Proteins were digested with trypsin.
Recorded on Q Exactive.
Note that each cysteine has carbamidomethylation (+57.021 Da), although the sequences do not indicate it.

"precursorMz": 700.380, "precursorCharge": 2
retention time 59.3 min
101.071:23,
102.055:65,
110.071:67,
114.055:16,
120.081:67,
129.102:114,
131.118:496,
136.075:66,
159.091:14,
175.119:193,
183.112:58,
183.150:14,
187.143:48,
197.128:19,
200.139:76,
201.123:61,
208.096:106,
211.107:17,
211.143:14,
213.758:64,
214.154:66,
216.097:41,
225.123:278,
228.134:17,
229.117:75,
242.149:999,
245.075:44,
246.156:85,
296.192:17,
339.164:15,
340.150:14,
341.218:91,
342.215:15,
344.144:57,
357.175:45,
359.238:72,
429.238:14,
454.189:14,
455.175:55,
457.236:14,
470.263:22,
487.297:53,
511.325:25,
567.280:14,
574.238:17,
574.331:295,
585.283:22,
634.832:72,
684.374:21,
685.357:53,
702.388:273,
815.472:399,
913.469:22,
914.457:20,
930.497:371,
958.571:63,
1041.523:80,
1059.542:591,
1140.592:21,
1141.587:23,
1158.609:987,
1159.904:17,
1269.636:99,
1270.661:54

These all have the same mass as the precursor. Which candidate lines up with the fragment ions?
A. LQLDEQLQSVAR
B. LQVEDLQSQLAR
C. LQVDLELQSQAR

Result: B, LQVEDLQSQLAR.

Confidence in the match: very high, 99%
Fragment annotation: 101.07 [Imm-Q]; 102.06 [Imm-E]; 175.12 [y1]; 200.14 [internal QV-28]; 201.12 [internal VE-28]; 211.11 [internal VE-18]; 214.15 [a2]; 216.10 [internal QS]; 225.12 [b2-17]; 228.13 [internal QV]; 229.12 [internal VE]; 242.15 [b2]; 245.08 [internal ED]; 246.16 [y2]; 339.16 [internal QVE-18]; 341.22 [b3]; 342.22 [y3-17]; 344.14 [internal VED]; 357.18 [internal QVE]; 359.24 [y3]; 457.24 [y8-17^2]; 470.26 [b4]; 487.30 [y4]; 567.28 [b5-18]; 574.33 [y5]; 585.28 [b5]; 634.83 [y11-18^2]; 684.37 [y6-18]; 685.36 [y6-17]; 702.39 [y6]; 815.47 [y7]; 913.47 [b8]; 930.50 [y8]; 1041.52 [b9]; 1059.54 [y9]; 1140.59 [y10-18]; 1141.59 [y10-17]; 1158.61 [y10]; 1269.64 [y11-17]